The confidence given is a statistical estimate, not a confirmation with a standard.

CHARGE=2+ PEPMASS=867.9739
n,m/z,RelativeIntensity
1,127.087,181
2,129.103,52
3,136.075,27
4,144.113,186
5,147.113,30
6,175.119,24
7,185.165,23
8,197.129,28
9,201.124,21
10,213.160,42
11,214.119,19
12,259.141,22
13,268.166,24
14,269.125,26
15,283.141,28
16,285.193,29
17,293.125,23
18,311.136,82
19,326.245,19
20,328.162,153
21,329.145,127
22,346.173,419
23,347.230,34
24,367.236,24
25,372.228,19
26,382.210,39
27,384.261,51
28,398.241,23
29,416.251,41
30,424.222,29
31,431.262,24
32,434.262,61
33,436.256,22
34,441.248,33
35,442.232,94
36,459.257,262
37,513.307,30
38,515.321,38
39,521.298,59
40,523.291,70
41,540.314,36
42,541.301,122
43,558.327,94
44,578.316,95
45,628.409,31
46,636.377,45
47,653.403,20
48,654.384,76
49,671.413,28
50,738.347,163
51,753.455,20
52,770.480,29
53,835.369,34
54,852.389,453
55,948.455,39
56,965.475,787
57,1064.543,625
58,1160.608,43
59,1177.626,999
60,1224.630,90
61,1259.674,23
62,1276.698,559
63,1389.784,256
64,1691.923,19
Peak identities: y_1-H2O (129.103), y_1 (147.113), int LV-CO (185.165), int SL (201.124), int LV (213.160), int SK(carb) (259.141), int K(carb)L (285.193), int LVL (326.245), b_3-H2O (328.162), b_3-NH3 (329.145), b_3 (346.173), y_3 (347.230), int SK(carb)L (372.228), int K(carb)LV (384.261), y_4-H2O (416.251), a_4 (431.262), y_4 (434.262), b_4-H2O (441.248), b_4-NH3 (442.232), b_4 (459.257), y_5 (521.298), b_5-H2O (540.314), b_5-NH3 (541.301), b_5 (558.327), y_6 (578.316), b_6-H2O (653.403), b_6-NH3 (654.384), b_6 (671.413), y_7 (738.347), b_7-NH3 (753.455), b_7 (770.480), y_8-NH3 (835.369), y_8 (852.389), y_9-NH3 (948.455), y_9 (965.475), y_10 (1064.543), y_11-NH3 (1160.608), y_11 (1177.626), y_12-NH3 (1259.674), y_12 (1276.698), y_13 (1389.784)
Peptide: SSK(carb)LVLVLNC(cam)GSSSLK (confidence 0.90)
Calculated monoisotopic mass: 1733.9346 Da | Matched intensity: 85% | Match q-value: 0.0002 | Order not shown by the fragments: S1-K3, S14-L15

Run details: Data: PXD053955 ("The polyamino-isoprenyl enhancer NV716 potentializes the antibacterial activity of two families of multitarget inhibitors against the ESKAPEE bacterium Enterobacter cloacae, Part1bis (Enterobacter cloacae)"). The sample is from Enterobacter cloacae. The sample: strain: ATCC 23355; material: cell lysate; extract: streptavidin enrichment of click-labelled proteins. Proteolysis: trypsin. Acquisition instrument: Q Exactive Plus. These are deconvoluted peaks, so an ion of higher charge, the precursor included, can appear at its 1+ m/z.